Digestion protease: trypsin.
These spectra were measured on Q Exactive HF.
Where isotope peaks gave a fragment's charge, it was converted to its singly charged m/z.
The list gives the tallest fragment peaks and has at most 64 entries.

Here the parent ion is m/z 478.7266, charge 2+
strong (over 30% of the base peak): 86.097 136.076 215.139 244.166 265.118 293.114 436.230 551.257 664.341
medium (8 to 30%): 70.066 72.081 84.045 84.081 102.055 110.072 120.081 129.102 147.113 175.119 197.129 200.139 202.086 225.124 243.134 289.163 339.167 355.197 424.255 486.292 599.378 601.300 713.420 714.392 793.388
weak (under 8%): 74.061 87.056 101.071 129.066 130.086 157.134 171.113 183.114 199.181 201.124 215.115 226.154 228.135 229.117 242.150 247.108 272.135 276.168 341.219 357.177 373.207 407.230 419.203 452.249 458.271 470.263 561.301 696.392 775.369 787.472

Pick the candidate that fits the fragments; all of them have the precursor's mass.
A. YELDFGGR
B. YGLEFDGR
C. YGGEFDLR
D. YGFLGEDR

A

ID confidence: high
Peak assignments: 84.045 is immonium E-18; 86.097 is immonium L/I; 102.055 is immonium E; 120.081 is immonium F; 136.076 is immonium Y; 175.119 is y1; 201.124 is int. LD-28; 215.115 is y2-17; 215.139 is int. EL-28; 225.124 is int. EL-18; 229.117 is int. LD; 243.134 is int. EL; 265.118 is a2; 272.135 is y3-17; 289.163 is y3; 293.114 is b2; 419.203 is y4-17; 436.230 is y4; 551.257 is y5; 664.341 is y6; 775.369 is y7-18; 793.388 is y7